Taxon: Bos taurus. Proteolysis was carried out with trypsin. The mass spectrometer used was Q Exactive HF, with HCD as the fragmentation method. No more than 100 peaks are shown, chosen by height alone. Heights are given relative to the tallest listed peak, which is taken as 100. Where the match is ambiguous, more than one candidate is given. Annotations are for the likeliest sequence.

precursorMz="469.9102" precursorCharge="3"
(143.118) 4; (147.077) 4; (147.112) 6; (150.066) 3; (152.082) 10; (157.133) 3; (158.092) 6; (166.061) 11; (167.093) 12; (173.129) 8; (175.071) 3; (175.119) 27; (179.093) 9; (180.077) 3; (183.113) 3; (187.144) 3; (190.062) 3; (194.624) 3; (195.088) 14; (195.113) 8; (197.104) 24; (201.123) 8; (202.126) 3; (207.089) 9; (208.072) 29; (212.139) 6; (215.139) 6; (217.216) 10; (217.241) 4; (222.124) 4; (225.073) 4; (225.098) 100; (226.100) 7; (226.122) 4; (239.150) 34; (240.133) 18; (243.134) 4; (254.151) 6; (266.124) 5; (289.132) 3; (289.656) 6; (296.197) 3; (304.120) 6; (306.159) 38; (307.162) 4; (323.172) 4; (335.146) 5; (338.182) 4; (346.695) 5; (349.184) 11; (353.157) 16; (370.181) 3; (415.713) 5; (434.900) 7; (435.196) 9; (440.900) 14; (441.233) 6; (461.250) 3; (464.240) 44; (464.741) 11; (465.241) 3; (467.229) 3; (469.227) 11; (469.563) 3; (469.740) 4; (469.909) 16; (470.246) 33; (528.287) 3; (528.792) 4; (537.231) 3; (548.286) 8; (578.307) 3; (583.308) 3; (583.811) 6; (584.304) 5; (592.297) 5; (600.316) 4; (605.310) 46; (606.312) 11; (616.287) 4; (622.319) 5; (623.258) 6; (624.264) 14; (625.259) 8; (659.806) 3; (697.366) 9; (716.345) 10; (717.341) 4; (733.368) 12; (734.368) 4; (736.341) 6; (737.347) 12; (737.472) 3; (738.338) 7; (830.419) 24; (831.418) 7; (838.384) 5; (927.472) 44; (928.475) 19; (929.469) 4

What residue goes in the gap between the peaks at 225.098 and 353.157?
They sit 128.059 apart, and that matches glutamine (Q) (residue mass 128.059).

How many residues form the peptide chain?
Residues: 12.

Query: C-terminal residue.
Arginine [R].

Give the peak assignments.
158.092 (y1-NH3) | 175.119 (y1) | 195.113 (internal-PP) | 197.104 (a2) | 207.089 (b2-H2O) | 215.139 (internal-IE-CO) | 225.098 (b2) | 226.100 (b2 isotope) | 243.134 (internal-IE) | 266.124 (internal-HQ) | 289.132 (y2-NH3) | 289.656 (b5++) | 306.159 (y2) | 307.162 (y2 isotope) | 323.172 (internal-PPQ) | 335.146 (b3-H2O) | 338.182 (b6++) | 353.157 (b3) | 415.713 (y7++) | 440.900 (y11+++) | 441.233 (y11+++ isotope) | 464.240 (y8++) | 464.741 (y8++ isotope) | 465.241 (y8++ 2nd isotope) | 469.909 (parent+++) | 528.287 (y9++) | 528.792 (y9++ isotope) | 548.286 (y4) | 578.307 (b5) | 583.308 (y10-H2O++) | 605.310 (y5) | 606.312 (y5 isotope) | 622.319 (internal-PPQGIE) | 716.345 (y6-NH3) | 733.368 (y6) | 734.368 (y6 isotope) | 830.419 (y7) | 831.418 (y7 isotope) | 927.472 (y8) | 928.475 (y8 isotope)

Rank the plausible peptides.
SHQKPPQGIEMR (confidence 0.99)